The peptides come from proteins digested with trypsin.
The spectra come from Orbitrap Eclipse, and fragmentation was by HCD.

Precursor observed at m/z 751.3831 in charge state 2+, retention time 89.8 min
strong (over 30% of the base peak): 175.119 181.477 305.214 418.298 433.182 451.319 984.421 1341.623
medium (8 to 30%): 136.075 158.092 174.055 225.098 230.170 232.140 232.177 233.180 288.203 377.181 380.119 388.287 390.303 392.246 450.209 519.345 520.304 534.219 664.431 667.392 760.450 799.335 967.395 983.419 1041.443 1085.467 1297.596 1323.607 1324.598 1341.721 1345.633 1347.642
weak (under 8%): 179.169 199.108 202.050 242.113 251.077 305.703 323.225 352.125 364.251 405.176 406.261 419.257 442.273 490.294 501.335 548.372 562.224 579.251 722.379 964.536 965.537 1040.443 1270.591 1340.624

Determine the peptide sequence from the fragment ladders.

The precursor ion (m/z 751.3831, charge 2+) has a neutral mass of 1500.752 Da.

y ladder from the C-terminus, baseline water + proton = 19.018:
y1 175.119: +156.101 = R
y2 232.140: +57.021 = G
y? 450.209: +218.069 = maybe A + M(+15.99), or M + S; order not shown
y? 579.251: +129.042 = E
y? 799.335: +220.084 = maybe G + Y; order not shown
y? 983.419: +184.084 = maybe P + S; order not shown
Subtracting the last y ion from MH+: 518.34 = maybe L/I + T, after taking off the terminal +304.21; order not shown

The b ions, taken from the N-terminus, build up from a proton (1.007):
b1 418.298: +417.291 = L/I with the terminal +304.21
b2 519.345: +101.047 = T
b? 760.450: +241.105 = unidentified residues

Between the cleavages of b 760.450 and y 799.335, by the precursor mass: 57.02 = G
Between the cleavages of b 760.450 and y 579.251, by the precursor mass: 163.07 = Y

Partial sequence: [TMTpro]-LT[184.084 Da]GYE[218.069 Da]GR. L stands for leucine or isoleucine, which have the same mass.

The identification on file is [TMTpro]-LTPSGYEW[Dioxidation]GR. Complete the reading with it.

PS accounts for the 184.084 gap (calc. 184.085).
W[Dioxidation] accounts for the 218.069 gap (calc. 218.069).
Total: 1500.753 Da calculated, 1500.752 Da from the precursor.

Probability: 0.90
Peak assignments:
y3-NH3: 433.182
whole tag: 305.214
b1: 418.298
y1: 175.119
b2: 519.345
Imm-Y: 136.075
a1: 390.303
y8: 983.419
y1-NH3: 158.092
y3: 450.209
y2: 232.140
y9-NH3++: 534.219
b5: 760.450
y6: 799.335
y4-NH3: 562.224
int(PSG): 242.113
y4: 579.251
int(PSGY): 405.176
b2-H2O: 501.335